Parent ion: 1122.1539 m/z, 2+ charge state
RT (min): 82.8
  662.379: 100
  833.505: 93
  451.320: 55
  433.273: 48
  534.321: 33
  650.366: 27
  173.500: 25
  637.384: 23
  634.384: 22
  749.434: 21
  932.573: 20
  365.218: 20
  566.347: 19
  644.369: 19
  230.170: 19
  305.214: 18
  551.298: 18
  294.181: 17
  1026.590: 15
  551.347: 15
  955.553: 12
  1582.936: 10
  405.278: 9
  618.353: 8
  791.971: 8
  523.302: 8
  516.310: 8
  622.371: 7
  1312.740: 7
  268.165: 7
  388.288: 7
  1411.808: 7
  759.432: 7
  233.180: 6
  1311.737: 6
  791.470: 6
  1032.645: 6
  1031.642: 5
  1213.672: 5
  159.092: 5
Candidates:
* [TMTpro]-QTQPPVAWVVPVADK[TMTpro], probability 0.99
PTMs: a TMTpro tag on the N-terminus and a TMTpro tag on K15; Molecular formula: C92[13C]14H169N21[15N]4O27; Monoisotopic mass: 2242.2971 Da; Backbone bonds with an ion: 12 of 14; Species: Rattus norvegicus
Identified fragments: y1 (451.32) | y2 (566.35) | y3 (637.38) | y5 (833.51) | y6 (932.57) | y7 (1031.64) | y12^2 (791.47) | b1 (433.27) | b2 (534.32) | b3 (662.38) | b4 (759.43) | b6 (955.55) | b7 (1026.59) | b9 (1311.74) | b2-H2O (516.31) | b3-H2O (644.37) | a1 (405.28) | a3 (634.38) | internal PVA (268.17) | internal PPV (294.18) | internal PPVA (365.22) | internal PPVAW (551.30) | internal PPVAWV (650.37) | immonium W (159.09) | whole tag (305.21) | y12^2 isotope (791.97) | y7 isotope (1032.65) | b9 isotope (1312.74)

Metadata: The sample was sourced from Rattus norvegicus. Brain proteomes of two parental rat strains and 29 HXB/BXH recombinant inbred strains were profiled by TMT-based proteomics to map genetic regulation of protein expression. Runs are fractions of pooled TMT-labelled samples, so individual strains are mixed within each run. Sample conditions: material: whole brain. Protein digestion was performed with trypsin. Measured on Orbitrap Fusion (HCD).